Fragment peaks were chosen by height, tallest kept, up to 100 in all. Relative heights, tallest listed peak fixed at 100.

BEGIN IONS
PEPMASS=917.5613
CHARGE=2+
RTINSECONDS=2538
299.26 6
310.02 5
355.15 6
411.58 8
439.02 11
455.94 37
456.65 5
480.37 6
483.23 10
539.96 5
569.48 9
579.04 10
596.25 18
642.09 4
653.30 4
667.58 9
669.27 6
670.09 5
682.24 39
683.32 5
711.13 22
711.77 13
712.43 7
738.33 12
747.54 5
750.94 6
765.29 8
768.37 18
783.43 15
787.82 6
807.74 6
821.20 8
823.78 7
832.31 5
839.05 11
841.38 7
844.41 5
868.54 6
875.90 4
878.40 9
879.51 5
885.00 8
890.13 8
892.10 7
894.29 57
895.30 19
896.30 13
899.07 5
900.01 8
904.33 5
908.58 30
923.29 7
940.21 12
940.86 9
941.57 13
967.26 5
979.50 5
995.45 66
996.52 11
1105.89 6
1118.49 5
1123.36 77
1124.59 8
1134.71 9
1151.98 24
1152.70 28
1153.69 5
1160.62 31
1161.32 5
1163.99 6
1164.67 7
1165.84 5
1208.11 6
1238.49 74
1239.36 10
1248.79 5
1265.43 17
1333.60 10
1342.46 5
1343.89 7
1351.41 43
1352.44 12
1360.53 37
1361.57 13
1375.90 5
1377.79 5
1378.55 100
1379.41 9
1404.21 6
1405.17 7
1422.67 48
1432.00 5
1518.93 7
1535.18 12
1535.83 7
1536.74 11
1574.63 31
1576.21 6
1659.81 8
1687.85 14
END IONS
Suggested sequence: VAQIALDKTPDLLPVLK (prob. 99%)
Mods: none | Molecular formula: C85H148N20O24 | Precursor error: +5.7 ppm | Explained intensity: 64% | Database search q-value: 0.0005 | Protein: DhaL domain-containing protein (C8U37_12628, A0A2T5IAE7) | Residues: 164-180 | Protein's organism: Trichococcus patagoniensis | Stretches of unproven order: V1-A2, P10-D11
What each peak is:
1378.55	b13
1123.36	y10
1238.49	y11
995.45	y9
894.29	y8
1422.67	y13
1351.41	y12
682.24	y6
1360.53	b13-H2O
455.94	y4
1574.63	b15
908.58	p-H2O^2
711.13	b7
895.30	y8 iso1
768.37	y14^2
596.25	b6
1265.43	b12
1687.85	b16
711.77	y13^2
940.21	b9
738.33	b14^2
1352.44	y12 iso1
996.52	y9 iso1
839.05	b8
483.23	b5
579.04	b6-NH3
1239.36	y11 iso1
1333.60	y12-H2O
1379.41	b13 iso1
1659.81	a16
821.20	b8-H2O
923.29	b9-NH3
1535.83	y14
832.31	y15^2

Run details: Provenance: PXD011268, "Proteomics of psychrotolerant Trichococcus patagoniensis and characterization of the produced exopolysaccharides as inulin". Species: Trichococcus patagoniensis. Recorded for this sample: strain: DSM 18806T; material: cells; treatment: growth at 30 °C; extract: French press lysate, in-gel tryptic digest; fraction: gel slice a. Protease used: trypsin. These are CID spectra acquired on LTQ Orbitrap. MS2 resolution: low (0.5 m/z tolerance).